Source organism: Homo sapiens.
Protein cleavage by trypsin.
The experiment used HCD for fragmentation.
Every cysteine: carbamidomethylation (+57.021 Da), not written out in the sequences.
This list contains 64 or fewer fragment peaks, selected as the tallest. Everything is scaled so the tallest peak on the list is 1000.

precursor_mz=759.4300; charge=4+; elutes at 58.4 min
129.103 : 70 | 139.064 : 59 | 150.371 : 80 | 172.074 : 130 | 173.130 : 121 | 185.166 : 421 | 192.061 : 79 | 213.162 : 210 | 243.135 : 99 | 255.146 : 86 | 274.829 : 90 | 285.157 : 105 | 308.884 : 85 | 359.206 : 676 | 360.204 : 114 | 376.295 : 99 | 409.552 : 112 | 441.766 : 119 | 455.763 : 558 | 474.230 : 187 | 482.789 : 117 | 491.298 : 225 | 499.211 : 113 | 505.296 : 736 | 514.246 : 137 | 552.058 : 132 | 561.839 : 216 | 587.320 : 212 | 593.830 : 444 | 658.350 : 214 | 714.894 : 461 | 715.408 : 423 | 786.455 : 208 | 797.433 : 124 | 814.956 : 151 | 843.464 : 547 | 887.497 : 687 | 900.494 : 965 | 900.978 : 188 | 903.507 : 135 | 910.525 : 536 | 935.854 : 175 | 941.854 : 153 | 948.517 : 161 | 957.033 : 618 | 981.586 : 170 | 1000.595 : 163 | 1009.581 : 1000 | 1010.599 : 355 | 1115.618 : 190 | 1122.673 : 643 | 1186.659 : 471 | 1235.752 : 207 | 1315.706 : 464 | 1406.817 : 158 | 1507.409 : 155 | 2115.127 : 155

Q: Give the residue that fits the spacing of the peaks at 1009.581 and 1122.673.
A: The observed gap, 113.092, agrees with the residue mass of leucine or isoleucine (L/I), 113.084.

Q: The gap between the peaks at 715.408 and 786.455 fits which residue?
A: The spacing comes out at 71.047. That corresponds to alanine (A), residue mass 71.037.

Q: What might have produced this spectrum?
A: VLEQLRGNVLLNGLSLEADITAKLDSPR (confidence 99%)

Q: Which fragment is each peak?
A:
* 359.21 = y3
* 474.23 = y4
* 587.32 = y5
* 715.41 = y6
* 786.46 = y7
* 887.50 = y8
* 1000.60 = y9
* 1115.62 = y10
* 1186.66 = y11
* 593.83 = y11^2
* 1315.71 = y12
* 658.35 = y12^2
* 714.89 = y13^2
* 814.96 = y15^2
* 843.46 = y16^2
* 900.49 = y17^2
* 957.03 = y18^2
* 213.16 = b2
* 910.53 = b8
* 455.76 = b8^2
* 1009.58 = b9
* 505.30 = b9^2
* 1122.67 = b10
* 561.84 = b10^2
* 1235.75 = b11
* 1406.82 = b13
* 255.15 = y2-NH3
* 285.16 = y5-H2O^2
* 948.52 = y18-NH3^2
* 185.17 = a2
* 981.59 = a9
* 172.07 = internal GN
* 243.14 = internal LE

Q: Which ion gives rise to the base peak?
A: m/z 1009.581 is due to b9, that is, the first 9 residues (VLEQLRGNV), charge 1+.

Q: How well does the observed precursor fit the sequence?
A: The m/z should be 759.4278 in theory, so the error is +2.8 ppm.

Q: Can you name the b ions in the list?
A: b2, b8, b9, b10, b11 and b13.

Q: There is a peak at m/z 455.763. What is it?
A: m/z 455.763 = b8^2; the first 8 residues (VLEQLRGN), charge 2+.